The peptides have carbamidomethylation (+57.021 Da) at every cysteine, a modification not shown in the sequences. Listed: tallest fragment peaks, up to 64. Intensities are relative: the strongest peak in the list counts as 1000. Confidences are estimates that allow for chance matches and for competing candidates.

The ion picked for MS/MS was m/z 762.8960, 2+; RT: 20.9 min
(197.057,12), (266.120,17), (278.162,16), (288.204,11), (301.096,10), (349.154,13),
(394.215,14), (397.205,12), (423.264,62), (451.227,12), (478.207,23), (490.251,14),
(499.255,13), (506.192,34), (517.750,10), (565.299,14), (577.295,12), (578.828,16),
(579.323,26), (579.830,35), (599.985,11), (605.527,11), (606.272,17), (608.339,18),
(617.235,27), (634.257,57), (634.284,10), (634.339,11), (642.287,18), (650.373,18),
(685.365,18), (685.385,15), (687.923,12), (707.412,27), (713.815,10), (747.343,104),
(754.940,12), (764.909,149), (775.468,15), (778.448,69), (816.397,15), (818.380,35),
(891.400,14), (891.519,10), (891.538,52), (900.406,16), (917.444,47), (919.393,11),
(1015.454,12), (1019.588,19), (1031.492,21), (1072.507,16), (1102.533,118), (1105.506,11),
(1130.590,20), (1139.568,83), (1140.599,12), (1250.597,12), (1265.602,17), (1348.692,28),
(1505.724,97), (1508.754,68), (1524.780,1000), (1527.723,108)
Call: [Glu->pyro-Glu]-EEQHQLAVNAYLK
Assignment confidence: 0.70
Other contenders: nothing close
Measured neutral mass: 1523.777 Da
Assignments: 349.154 is NAY internal, 423.264 is y3, 478.207 is a4, 506.192 is b4, 578.828 is y10++, 608.339 is y5, 617.235 is b5-NH3, 634.257 is b5, 634.339 is y11-NH3++, 707.412 is y6, 747.343 is b6, 778.448 is y7, 818.380 is b7, 891.538 is y8, 900.406 is b8-NH3, 917.444 is b8, 1019.588 is y9, 1031.492 is b9, 1102.533 is b10, 1265.602 is b11, 1524.780 is p

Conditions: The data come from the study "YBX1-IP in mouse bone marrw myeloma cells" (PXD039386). The origin of the sample is Mus musculus. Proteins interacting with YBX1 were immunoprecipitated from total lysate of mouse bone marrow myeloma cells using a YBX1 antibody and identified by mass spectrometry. The sample was digested using trypsin. The peptide ions were fragmented by CID; the mass spectrometer was Q Exactive HF.